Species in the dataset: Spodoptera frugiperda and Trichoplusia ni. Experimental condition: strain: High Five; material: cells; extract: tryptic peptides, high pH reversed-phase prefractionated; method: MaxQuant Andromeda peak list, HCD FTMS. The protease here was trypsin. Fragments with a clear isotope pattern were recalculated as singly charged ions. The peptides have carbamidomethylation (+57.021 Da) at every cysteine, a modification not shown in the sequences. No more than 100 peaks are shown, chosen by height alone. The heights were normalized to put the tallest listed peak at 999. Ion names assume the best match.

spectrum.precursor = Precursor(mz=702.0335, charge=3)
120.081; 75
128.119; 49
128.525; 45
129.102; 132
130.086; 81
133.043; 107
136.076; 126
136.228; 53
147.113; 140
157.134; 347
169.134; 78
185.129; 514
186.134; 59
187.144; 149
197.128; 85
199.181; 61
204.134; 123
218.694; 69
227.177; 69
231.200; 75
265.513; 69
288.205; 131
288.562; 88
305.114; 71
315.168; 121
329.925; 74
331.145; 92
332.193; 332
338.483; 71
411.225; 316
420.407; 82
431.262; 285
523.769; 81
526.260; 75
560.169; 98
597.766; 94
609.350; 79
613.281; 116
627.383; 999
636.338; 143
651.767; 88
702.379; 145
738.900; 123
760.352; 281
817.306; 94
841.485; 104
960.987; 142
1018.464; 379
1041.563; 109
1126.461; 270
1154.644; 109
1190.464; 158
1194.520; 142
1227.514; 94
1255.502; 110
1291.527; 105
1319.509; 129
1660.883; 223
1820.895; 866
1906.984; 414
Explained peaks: y1 at 147.113, y2 at 204.134, y3 at 332.193, y4 at 431.262, y6 at 627.383, y8 at 841.485, y10 at 1041.563, y11 at 1154.644, y16 at 1660.883, y17 at 1820.895, b2 at 185.129, y1-H2O at 129.102, y1-NH3 at 130.086, y3-NH3 at 315.168, a2 at 157.134, int PV-CO at 169.134, int PV at 197.128, int AVC at 331.145, int VDPV at 411.225, imm. C(cam) at 133.043, b2 iso1 at 186.134
Peptide: LAVCANPSHLEAVDPVVQGK
Match probability: 99%
Modified residues: only the fixed ones
Molecular formula: C91H150N26O29S
Monoisotopic mass: 2103.0783 Da
Intensity explained: 53%
Bond coverage: 11 of 19
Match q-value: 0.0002